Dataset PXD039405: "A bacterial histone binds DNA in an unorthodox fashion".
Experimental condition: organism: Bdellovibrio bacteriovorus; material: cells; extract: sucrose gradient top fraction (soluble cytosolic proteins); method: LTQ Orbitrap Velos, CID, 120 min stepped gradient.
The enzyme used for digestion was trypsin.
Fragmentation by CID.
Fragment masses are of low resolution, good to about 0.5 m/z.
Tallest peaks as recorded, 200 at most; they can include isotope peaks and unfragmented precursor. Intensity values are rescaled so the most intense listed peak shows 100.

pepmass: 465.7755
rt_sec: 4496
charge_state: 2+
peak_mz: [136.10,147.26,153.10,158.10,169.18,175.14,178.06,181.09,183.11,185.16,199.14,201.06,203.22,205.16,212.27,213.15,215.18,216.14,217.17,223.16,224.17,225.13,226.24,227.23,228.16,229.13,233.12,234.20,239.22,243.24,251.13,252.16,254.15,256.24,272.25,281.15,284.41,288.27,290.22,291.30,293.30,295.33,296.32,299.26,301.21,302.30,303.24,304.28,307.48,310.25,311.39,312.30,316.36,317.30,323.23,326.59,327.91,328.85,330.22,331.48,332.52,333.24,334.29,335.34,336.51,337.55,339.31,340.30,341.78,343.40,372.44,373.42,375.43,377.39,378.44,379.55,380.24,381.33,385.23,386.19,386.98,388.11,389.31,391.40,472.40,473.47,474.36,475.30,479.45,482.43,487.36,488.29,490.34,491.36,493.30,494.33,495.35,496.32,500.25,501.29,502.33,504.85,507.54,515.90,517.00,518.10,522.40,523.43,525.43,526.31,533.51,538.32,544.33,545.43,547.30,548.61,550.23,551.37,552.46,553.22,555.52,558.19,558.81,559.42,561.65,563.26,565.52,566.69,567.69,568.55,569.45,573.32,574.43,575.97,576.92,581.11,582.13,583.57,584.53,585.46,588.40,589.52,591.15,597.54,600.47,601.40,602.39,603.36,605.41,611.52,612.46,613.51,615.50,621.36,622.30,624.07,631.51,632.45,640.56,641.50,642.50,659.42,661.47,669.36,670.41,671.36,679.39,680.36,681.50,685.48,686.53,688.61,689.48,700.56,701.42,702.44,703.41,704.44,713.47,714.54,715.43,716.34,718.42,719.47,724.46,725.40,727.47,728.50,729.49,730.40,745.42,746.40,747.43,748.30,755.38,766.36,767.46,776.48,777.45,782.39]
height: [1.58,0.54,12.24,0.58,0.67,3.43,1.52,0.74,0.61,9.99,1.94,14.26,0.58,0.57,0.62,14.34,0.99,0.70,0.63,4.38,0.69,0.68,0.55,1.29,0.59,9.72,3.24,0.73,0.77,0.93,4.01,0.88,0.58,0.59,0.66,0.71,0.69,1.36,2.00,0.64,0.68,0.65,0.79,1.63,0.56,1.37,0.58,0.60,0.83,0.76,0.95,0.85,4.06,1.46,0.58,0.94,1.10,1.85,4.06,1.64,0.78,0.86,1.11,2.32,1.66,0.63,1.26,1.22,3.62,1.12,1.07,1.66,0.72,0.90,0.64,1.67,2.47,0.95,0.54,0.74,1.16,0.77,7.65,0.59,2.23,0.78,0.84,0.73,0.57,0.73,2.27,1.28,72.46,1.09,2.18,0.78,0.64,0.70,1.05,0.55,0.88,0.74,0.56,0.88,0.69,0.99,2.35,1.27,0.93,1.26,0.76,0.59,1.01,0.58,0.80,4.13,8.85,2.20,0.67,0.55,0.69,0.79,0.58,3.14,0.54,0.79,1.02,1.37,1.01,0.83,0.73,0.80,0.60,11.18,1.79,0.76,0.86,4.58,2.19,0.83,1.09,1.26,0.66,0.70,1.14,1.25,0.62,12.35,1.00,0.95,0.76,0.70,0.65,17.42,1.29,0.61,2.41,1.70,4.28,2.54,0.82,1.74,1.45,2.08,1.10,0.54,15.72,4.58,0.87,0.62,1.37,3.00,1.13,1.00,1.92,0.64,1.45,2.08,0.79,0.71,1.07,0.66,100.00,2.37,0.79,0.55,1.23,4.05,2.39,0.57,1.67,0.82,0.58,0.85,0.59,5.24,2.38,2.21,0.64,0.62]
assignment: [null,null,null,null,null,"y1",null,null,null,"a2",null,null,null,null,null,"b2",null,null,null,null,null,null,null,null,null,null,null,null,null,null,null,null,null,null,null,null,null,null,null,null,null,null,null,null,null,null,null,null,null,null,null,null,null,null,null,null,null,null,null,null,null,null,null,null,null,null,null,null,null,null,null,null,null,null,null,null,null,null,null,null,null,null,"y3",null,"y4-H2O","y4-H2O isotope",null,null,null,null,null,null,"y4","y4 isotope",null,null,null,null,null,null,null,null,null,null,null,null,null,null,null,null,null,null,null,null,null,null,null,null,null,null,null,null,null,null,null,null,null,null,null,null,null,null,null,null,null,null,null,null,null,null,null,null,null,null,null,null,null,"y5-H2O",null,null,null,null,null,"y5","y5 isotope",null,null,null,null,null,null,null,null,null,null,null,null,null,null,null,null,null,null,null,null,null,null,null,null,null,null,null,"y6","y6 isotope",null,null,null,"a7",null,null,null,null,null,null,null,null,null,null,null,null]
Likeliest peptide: LVPMTTIR (0.99)
Monoisotopic mass: 929.5368 Da
Error: -0.4 ppm
Share of listed intensity explained: 46%
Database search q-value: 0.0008
Protein: Dihydrolipoyllysine-residue succinyltransferase component of 2-oxoglutarate dehydrogenase complex (B9G79_05645, A0A1Z3N6M0)
Position in protein: 186-193
Organism: Bdellovibrio bacteriovorus
Neutral mass: 929.536 Da